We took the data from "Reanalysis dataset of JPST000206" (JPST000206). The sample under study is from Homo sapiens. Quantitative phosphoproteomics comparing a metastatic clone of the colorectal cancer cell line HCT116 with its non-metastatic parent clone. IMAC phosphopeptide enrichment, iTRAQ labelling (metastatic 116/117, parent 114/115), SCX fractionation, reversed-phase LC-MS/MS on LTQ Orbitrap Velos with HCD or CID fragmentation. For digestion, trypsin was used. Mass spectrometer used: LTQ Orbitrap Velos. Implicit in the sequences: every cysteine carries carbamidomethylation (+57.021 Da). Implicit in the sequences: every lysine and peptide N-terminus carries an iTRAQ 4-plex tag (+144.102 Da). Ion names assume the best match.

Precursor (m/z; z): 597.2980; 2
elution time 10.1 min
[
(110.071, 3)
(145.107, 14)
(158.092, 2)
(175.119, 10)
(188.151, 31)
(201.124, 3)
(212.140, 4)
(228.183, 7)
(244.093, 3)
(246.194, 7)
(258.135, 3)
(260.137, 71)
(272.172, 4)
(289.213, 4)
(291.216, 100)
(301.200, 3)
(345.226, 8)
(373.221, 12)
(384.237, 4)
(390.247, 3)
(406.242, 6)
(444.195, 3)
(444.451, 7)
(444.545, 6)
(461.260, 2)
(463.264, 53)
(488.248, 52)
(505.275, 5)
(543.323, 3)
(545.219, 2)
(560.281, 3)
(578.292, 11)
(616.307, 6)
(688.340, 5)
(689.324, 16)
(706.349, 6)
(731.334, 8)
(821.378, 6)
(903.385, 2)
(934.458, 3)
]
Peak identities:
* 291.216 = y1
* 260.137 = b1
* 463.264 = y3
* 488.248 = b3
* 689.324 = y5-NH3
* 145.107 = cleaved tag
* 373.221 = b2
* 578.292 = y4
* 731.334 = b5
* 345.226 = a2
* 706.349 = y5
* 406.242 = y2
* 821.378 = y6
* 616.307 = b4
* 688.340 = y5-H2O
* 934.458 = y7
* 560.281 = y4-H2O
* 244.093 = internal DQ
* 903.385 = b7
Potential peptides:
  DLDQDGDK 99%
Modified residues: only the fixed ones | Chemical formula: C43[13C]6H80N12[15N]2O20 | Theoretical neutral mass: 1192.5815 Da | Precursor error: -0.1 ppm | Intensity explained: 77% | From protein: 45 kDa calcium-binding protein (SDF4, Q9BRK5) | Location: 244-251 | Organism: Homo sapiens